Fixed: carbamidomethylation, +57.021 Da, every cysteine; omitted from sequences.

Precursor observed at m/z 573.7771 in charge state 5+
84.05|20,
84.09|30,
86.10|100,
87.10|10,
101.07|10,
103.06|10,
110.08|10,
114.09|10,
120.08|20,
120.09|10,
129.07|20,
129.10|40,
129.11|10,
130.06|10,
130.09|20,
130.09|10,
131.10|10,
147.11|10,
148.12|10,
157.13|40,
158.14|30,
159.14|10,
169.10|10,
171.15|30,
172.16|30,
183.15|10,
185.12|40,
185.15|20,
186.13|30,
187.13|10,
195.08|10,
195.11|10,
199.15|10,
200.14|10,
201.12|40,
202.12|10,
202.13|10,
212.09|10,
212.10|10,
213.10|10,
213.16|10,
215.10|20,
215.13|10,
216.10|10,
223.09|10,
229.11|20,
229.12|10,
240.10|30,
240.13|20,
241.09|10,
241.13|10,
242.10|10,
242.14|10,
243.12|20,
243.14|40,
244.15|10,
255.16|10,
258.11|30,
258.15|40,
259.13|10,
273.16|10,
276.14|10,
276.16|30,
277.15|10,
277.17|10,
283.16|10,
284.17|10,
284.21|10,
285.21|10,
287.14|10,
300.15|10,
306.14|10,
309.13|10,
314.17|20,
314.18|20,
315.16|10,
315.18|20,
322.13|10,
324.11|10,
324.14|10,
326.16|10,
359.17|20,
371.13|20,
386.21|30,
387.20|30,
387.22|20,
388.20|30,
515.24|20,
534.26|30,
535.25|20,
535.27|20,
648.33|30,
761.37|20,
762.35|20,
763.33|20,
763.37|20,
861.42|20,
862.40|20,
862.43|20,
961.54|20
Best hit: not identified
Measured neutral mass: 2863.849 Da

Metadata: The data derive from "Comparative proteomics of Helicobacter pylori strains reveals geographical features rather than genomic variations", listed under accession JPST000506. Sample conditions: organism: Helicobacter pylori. Cleavage enzyme: trypsin. Fragment m/z values are accurate only to about 0.5.